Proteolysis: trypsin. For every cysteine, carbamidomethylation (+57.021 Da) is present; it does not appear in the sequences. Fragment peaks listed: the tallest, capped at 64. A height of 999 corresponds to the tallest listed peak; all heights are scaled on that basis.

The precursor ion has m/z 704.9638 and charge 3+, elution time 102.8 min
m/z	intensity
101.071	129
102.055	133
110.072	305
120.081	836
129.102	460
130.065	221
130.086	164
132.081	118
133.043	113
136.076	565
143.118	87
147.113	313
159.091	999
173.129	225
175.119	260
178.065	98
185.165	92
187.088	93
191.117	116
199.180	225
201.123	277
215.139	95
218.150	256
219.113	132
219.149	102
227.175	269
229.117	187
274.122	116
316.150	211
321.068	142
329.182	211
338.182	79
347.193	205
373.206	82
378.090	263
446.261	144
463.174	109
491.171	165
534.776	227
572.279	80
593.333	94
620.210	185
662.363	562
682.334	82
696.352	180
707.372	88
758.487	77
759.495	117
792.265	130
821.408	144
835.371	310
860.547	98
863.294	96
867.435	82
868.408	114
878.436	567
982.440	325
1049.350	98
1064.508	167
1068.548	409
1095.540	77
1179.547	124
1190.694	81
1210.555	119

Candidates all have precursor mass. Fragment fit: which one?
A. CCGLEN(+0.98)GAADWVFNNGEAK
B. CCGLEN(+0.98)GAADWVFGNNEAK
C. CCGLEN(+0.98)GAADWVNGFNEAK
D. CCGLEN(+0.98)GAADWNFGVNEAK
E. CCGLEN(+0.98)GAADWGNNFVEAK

E, which is CCGLEN(+0.98)GAADWGNNFVEAK. Matches (b and y ions) = 14 for A, 14 for B, 14 for C, 14 for D and 18 for E.

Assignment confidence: 95%
Marked peaks: 102.055 E immonium; 120.081 F immonium; 129.102 y1-H2O; 130.086 y1-NH3; 133.043 a1; 147.113 y1; 159.091 W immonium; 201.123 y2-NH3; 218.150 y2; 229.117 int VE; 321.068 b2; 329.182 y3-H2O; 347.193 y3; 378.090 b3; 446.261 y4; 491.171 b4; 593.333 y5; 620.210 b5; 707.372 y6; 792.265 b7; 821.408 y7; 863.294 b8; 868.408 y16++; 878.436 y8; 1049.350 b10; 1064.508 y9; 1179.547 y10